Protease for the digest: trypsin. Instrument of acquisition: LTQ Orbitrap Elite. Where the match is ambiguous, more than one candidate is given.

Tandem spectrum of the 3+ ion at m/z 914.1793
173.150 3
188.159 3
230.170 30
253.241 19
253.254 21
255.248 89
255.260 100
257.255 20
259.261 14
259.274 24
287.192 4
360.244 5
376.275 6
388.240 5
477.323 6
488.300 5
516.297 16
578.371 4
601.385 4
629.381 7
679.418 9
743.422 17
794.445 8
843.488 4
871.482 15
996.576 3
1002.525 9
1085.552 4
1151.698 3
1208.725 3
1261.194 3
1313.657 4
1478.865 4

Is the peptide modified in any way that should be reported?
Yes: a TMT 6/10/11-plex tag on the N-terminus, oxidation on M8, a TMT 6/10/11-plex tag on K13 and a TMT 6/10/11-plex tag on K18.

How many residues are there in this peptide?
The peptide has 18 residues.

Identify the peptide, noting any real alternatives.
[TMT6plex]-GTQLNQMM[Oxidation]IDVLK[TMT6plex]DTTTK[TMT6plex] 0.95

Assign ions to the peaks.
mz,ion
230.170,whole tag
287.192,b1
360.244,a2
376.275,y1
388.240,b2
477.323,y2
488.300,a3
516.297,b3
578.371,y3
601.385,a4
629.381,b4
679.418,y4
743.422,b5
794.445,y5
843.488,a6
871.482,b6
1002.525,b7
1151.698,y6

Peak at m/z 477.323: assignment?
m/z 477.323, ion y2, the last 2 residues (TK), charge 1+.

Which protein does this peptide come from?
Uncharacterized protein (MGAL_10B055462, A0A8B6GZE3), residues 263 to 280.

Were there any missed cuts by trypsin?
The number of missed sites is 1: after K13.